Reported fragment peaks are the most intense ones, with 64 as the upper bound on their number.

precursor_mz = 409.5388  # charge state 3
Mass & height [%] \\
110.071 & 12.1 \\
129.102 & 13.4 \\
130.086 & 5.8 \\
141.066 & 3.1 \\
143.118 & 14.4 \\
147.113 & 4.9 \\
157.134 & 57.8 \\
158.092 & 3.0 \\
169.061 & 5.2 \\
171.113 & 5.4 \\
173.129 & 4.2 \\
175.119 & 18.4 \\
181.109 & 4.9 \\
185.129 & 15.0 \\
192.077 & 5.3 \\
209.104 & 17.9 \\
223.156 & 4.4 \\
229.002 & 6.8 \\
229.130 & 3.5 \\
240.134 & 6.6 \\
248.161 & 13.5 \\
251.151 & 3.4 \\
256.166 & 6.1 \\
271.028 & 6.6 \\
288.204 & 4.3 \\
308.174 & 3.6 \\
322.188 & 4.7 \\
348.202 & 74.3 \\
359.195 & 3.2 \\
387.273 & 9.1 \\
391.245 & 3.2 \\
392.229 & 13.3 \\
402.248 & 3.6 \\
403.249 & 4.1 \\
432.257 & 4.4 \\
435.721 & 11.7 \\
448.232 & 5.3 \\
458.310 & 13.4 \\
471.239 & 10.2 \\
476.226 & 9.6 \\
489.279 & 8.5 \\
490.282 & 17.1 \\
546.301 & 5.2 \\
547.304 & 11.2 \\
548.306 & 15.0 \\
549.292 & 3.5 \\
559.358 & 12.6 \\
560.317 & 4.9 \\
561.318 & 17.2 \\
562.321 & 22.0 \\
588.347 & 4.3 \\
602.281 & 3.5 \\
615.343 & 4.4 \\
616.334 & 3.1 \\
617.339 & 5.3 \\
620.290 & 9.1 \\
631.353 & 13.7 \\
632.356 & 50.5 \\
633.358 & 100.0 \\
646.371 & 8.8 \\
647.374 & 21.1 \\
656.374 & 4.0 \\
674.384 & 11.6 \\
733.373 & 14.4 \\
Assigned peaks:
mz,ion
147.11,y1 +K
248.16,y2 +T
620.29,y5 +ENE
733.37,y6 +I
435.72,y7++ +H
471.24,y8++ +A
129.10,y1-H2O
130.09,y1-NH3
359.20,y3-H2O
602.28,y5-H2O
169.06,b2-H2O
476.23,b5-H2O
110.07,imm. H
Suggested sequence: EGVAHIENETK, probability 0.90
Formula: C51H83N15O20; Calculated monoisotopic mass: 1225.5939 Da; Backbone bonds with an ion: 6 of 10; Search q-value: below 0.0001; Order not fixed by the main ion series: E1-V3, E7-E9
Probably co-isolated: GSDTAVIR [z=2] - y1 175.12, y2 288.20, y3 387.27, y4 458.31, y5 559.36, y6 674.38

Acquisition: Sample species: Mycobacterium tuberculosis H37Rv. Peptides were generated by digestion with trypsin. MS/MS acquired on Orbitrap Eclipse.